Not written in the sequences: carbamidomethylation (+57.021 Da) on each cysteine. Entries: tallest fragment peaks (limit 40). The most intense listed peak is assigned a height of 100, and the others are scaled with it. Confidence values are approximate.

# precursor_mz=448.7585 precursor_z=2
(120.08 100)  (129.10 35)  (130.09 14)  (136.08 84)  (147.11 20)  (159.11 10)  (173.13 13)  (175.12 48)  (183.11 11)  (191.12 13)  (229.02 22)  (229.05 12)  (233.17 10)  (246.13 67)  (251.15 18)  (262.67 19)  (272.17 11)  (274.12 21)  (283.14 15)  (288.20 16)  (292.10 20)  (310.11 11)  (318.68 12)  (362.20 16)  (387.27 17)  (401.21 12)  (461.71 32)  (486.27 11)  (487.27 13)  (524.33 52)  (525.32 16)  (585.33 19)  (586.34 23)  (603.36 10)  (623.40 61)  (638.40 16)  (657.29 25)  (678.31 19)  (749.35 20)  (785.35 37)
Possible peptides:
1. CLVHIVR (0.95)
Formula: C39H69N13O9S
Matched intensity: 28%
Bond coverage: 4 of 6
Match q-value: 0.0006
From protein: Zinc finger CCCH domain-containing protein 7B (ZC3H7B, Q9UGR2)
Position in protein: 590-596
Protein's organism: Homo sapiens
Measured neutral mass: 895.502 Da
Annotation: 175.12 (y1 +R); 387.27 (y3 +IV); 524.33 (y4 +H); 262.67 (y4++); 623.40 (y5 +V); 274.12 (b2 +CL); 246.13 (a2)

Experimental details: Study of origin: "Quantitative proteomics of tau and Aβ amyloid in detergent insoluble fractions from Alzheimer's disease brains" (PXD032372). The analysed material came from Homo sapiens. Experimental condition: material: frontal cortex; clinical group: Alzheimer's disease. Digested with trypsin. The fragmentation method was HCD, and the measurements were made on Orbitrap Eclipse.